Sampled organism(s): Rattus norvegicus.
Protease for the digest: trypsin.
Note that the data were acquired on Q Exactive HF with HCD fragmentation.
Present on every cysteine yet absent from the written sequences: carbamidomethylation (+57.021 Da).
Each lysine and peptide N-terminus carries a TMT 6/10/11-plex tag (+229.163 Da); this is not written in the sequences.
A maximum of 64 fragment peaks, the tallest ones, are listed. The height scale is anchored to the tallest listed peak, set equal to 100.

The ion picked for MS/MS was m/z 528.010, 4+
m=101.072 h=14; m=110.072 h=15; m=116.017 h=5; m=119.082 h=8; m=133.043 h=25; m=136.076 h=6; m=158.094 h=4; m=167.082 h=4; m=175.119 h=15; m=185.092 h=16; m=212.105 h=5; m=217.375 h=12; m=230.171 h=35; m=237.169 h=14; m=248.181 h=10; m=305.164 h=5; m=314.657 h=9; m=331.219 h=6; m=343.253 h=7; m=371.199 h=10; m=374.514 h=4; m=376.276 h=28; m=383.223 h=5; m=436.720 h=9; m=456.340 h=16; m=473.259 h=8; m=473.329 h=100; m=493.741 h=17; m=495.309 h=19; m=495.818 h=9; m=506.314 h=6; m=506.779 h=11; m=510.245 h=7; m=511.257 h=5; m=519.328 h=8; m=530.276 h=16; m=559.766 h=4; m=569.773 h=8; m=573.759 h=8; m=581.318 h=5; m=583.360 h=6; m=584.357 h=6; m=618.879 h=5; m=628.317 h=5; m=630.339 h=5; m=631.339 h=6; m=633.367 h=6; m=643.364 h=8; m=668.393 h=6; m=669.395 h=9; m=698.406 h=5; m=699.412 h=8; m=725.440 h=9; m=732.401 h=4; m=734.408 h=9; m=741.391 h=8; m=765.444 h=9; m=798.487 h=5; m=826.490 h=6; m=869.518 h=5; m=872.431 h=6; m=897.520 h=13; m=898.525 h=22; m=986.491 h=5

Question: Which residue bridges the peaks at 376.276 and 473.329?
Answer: The residue mass of proline (P) is 97.053, which matches the gap of 97.053.

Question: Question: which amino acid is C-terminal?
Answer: K = lysine.

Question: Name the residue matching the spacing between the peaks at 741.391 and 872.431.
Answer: The distance between the peaks is 131.040, which fits the residue mass of methionine (M), 131.040.

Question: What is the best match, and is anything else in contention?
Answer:
  CHTIMNCTQTCPK - secure, 99%

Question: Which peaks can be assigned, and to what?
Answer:
y2: 473.329
whole tag: 230.171
y1: 376.276
immonium C(cam): 133.043
b6^2: 493.741
immonium H: 110.072
y2^2: 237.169
immonium Q: 101.072
b4^2: 371.199
b3^2: 314.657
y4: 734.408
b5^2: 436.720
b4: 741.391
y6-18^2: 473.259
b7^2: 573.759
b5: 872.431
y3: 633.367

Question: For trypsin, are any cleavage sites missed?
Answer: No, none.

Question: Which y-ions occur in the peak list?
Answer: y1, y2, y3 and y4.

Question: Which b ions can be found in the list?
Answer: b3, b4, b5, b6 and b7.